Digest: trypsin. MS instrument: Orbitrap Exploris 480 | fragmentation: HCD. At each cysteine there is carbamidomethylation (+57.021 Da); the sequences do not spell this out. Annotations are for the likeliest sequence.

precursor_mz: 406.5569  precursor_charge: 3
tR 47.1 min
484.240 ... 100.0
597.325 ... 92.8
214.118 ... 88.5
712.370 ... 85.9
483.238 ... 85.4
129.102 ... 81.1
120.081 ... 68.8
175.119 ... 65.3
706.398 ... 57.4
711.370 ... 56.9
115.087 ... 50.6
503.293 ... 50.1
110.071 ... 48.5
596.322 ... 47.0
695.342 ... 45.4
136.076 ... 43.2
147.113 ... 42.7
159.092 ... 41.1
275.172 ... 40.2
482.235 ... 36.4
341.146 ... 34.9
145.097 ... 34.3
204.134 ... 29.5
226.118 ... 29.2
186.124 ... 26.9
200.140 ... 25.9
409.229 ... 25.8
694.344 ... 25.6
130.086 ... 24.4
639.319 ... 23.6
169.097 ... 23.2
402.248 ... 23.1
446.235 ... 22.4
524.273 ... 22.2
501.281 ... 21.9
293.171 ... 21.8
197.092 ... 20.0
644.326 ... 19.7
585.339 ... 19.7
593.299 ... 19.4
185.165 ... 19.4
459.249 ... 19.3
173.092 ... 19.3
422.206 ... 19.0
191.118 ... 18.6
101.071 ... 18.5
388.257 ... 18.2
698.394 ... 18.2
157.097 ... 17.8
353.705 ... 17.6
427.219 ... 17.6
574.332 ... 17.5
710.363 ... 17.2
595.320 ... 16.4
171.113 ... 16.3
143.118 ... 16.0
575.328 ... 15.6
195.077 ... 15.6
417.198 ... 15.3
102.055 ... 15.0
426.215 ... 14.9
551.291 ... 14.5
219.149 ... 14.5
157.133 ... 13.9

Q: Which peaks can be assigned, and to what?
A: y1 +K = 147.113 | y2 +G = 204.134 | y3 +A = 275.172 | y4 +L = 388.257 | y5 +W = 574.332 | b4 = 417.198 | b6 +LN = 644.326 | y1-18 = 129.102 | y1-17 = 130.086 | y2-18 = 186.124 | a2 = 115.087 | imm. H = 110.071 | imm. W = 159.092

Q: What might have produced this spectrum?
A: {"AAHHLNWLAGK": "almost certain, 99%"}

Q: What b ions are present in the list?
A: b4 and b6.

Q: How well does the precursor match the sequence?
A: The calculated m/z equals 406.5561; accordingly, the error equals +1.9 ppm.